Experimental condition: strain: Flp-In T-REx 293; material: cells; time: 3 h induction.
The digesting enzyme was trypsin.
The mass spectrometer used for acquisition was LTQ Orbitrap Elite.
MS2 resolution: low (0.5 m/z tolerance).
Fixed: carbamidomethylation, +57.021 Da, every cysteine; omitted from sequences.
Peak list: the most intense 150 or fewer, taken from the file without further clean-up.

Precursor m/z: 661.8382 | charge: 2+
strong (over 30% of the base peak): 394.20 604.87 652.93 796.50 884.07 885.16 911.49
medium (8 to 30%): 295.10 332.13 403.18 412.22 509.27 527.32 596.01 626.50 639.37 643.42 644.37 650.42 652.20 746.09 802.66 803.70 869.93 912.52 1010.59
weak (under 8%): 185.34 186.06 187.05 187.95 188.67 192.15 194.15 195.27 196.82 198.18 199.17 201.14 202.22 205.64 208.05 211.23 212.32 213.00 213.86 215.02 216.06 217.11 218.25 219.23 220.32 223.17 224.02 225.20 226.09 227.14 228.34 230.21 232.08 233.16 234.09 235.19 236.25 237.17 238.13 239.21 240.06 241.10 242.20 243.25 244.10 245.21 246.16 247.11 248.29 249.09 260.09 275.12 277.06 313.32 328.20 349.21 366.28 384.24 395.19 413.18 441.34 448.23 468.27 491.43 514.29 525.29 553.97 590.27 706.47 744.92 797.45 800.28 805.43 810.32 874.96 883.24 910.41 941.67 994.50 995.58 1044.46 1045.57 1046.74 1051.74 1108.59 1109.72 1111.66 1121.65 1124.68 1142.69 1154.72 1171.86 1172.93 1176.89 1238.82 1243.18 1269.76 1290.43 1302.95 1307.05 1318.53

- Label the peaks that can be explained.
  328.20 = y2, 441.34 = y3, 796.50 = y6, 911.49 = y7, 1010.59 = y8, 1111.66 = y9, 604.87 = y10++, 313.32 = b4, 412.22 = b5, 527.32 = b6, 995.58 = b10, 1142.69 = b11, 596.01 = y10-H2O++, 295.10 = b4-H2O, 394.20 = b5-H2O, 509.27 = b6-H2O, 384.24 = a5, 652.93 = parent-H2O++, 395.19 = b5-H2O 13C, 413.18 = b5 13C, 797.45 = y6 13C, 912.52 = y7 13C

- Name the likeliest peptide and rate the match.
  GGPTVDPEELFR(+6)
Conf.: 0.99

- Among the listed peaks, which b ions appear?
  b4, b5, b6, b10 and b11.

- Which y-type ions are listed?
  y2, y3, y6, y7, y8, y9 and y10.

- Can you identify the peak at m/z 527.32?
  m/z 527.32 = b6; the first 6 residues (GGPTVD), charge 1+.

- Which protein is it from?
  DnaJ homolog subfamily A member 3, mitochondrial (DNAJA3, Q96EY1), residues 176 to 187.